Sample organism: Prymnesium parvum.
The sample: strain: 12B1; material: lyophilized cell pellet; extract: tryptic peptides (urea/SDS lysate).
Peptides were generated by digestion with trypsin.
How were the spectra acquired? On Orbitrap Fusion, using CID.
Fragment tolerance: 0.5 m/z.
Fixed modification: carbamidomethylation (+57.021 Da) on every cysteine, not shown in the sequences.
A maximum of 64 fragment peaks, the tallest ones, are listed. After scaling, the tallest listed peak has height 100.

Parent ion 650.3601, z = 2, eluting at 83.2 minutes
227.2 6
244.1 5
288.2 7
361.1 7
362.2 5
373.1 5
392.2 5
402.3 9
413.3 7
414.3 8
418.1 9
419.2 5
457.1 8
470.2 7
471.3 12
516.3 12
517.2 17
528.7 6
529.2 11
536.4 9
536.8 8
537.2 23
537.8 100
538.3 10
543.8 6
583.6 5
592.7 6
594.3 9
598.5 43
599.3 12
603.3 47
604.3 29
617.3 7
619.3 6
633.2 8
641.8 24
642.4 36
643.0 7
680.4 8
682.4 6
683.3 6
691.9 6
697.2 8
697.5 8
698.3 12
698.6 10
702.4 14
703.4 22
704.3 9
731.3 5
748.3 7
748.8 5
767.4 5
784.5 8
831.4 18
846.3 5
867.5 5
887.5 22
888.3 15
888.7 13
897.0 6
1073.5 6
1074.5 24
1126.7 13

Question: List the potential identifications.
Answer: {"LLWGQVSNNIR": "very strong, 99%"}

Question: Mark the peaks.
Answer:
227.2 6 b2
244.1 5 ?
288.2 7 y2
361.1 7 ?
362.2 5 ?
373.1 5 ?
392.2 5 ?
402.3 9 y3
413.3 7 b3
414.3 8 ?
418.1 9 ?
419.2 5 ?
457.1 8 ?
470.2 7 b4
471.3 12 ?
516.3 12 y4
517.2 17 ?
528.7 6 ?
529.2 11 ?
536.4 9 ?
536.8 8 ?
537.2 23 ?
537.8 100 y9^2+
538.3 10 ?
543.8 6 ?
583.6 5 ?
592.7 6 ?
594.3 9 ?
598.5 43 b5
599.3 12 b5 M+1
603.3 47 y5
604.3 29 ?
617.3 7 ?
619.3 6 ?
633.2 8 ?
641.8 24 ?
642.4 36 ?
643.0 7 ?
680.4 8 b6-NH3
682.4 6 ?
683.3 6 ?
691.9 6 ?
697.2 8 ?
697.5 8 b6
698.3 12 ?
698.6 10 ?
702.4 14 y6
703.4 22 ?
704.3 9 ?
731.3 5 ?
748.3 7 ?
748.8 5 ?
767.4 5 b7-NH3
784.5 8 b7
831.4 18 ?
846.3 5 ?
867.5 5 ?
887.5 22 y8
888.3 15 y8 M+1
888.7 13 ?
897.0 6 ?
1073.5 6 y9
1074.5 24 ?
1126.7 13 ?